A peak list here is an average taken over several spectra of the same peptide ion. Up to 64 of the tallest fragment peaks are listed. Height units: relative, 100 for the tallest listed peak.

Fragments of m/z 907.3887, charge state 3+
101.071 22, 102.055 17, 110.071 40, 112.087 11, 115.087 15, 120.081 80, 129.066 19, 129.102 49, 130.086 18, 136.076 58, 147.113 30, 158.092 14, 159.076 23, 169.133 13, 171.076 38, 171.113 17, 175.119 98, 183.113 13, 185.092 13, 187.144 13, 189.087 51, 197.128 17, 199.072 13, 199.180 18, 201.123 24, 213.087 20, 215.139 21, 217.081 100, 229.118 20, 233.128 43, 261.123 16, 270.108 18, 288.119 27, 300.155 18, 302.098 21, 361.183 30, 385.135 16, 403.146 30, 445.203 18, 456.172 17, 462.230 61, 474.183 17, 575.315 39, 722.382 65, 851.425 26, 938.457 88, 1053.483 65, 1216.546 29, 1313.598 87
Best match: TDADAADLITSDCDPYDSEFITGER
Estimated confidence: 0.99
Theoretical neutral mass: 2719.1443 Da | Share of listed intensity explained: 82% | From protein: Isocitrate lyase (aceA, P0A9G6)
Ions assigned:
101.071 22 "none", 102.055 17 "imm. E", 110.071 40 "none", 112.087 11 "imm. R-NH3", 115.087 15 "none", 120.081 80 "imm. F", 129.066 19 "none", 129.102 49 "none", 130.086 18 "none", 136.076 58 "imm. Y", 147.113 30 "none", 158.092 14 "y1-NH3", 159.076 23 "int(TG)", 169.133 13 "none", 171.076 38 "none", 171.113 17 "none", 175.119 98 "y1", 183.113 13 "none", 185.092 13 "int(DP-CO)", 187.144 13 "int(IT-CO)", 189.087 51 "a2", 197.128 17 "int(IT-H2O)", 199.072 13 "b2-H2O", 199.180 18 "none", 201.123 24 "int(DL-CO)", 213.087 20 "int(DP)", 215.139 21 "int(IT)", 217.081 100 "b2", 229.118 20 "int(DL)", 233.128 43 "int(PY-CO)", 261.123 16 "int(PY)", 270.108 18 "b3-H2O", 288.119 27 "b3", 300.155 18 "int(ADL)", 302.098 21 "int(DAD)", 361.183 30 "y3", 385.135 16 "b4-H2O", 403.146 30 "b4", 445.203 18 "y4-NH3", 456.172 17 "b5-H2O", 462.230 61 "y4", 474.183 17 "b5", 575.315 39 "y5", 722.382 65 "y6", 851.425 26 "y7", 938.457 88 "y8", 1053.483 65 "y9", 1216.546 29 "y10", 1313.598 87 "y11"

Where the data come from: The sample was prepared from Escherichia coli. Ions fragmented via HCD.